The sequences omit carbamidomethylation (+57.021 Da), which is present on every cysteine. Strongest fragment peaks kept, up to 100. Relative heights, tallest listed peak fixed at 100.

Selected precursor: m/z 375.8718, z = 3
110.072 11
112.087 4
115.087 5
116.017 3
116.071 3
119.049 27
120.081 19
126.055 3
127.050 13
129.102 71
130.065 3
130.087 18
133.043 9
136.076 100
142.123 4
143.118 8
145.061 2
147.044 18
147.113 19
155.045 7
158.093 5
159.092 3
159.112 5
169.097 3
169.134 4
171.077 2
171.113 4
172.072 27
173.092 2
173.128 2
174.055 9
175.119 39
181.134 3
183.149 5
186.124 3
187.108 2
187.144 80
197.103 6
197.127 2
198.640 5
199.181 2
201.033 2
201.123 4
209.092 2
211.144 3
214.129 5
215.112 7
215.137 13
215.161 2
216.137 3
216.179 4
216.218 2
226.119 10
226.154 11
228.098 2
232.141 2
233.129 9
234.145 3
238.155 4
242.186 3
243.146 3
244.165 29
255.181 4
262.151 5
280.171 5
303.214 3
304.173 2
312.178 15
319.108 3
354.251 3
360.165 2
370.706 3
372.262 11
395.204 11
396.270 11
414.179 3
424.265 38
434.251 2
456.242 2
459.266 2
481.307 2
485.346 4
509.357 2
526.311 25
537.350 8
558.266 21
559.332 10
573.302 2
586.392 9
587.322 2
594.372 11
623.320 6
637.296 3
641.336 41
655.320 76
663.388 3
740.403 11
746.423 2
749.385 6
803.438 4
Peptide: TLGNVDTLHR, 98%
Chemical formula: C47H80N16O16; Error: -0.2 ppm; Backbone bonds with an ion: 6 of 9; Protein's organism: Brachypodium distachyon
What each peak is:
immonium H 110.07
immonium R-NH3 112.09
y1-NH3 158.09
y1 175.12
a2 187.14
b2-H2O 197.13
b2 215.14
a3 244.17
y2 312.18
y6^2+ 370.71
y8^2+ 456.24
y4 526.31
y5-H2O 623.32
y5 641.34
y6 740.40

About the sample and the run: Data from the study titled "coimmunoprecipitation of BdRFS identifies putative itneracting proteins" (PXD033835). Sampled organism(s): Brachypodium distachyon. The sample: material: leaf; health: healthy; extract: co-immunoprecipitation eluate, in-gel trypsin digest. The proteins were cleaved with trypsin. Analysis was carried out on Q Exactive HF. Peaks come from MaxQuant's processed lists, in which most multiply charged fragments are given as 1+.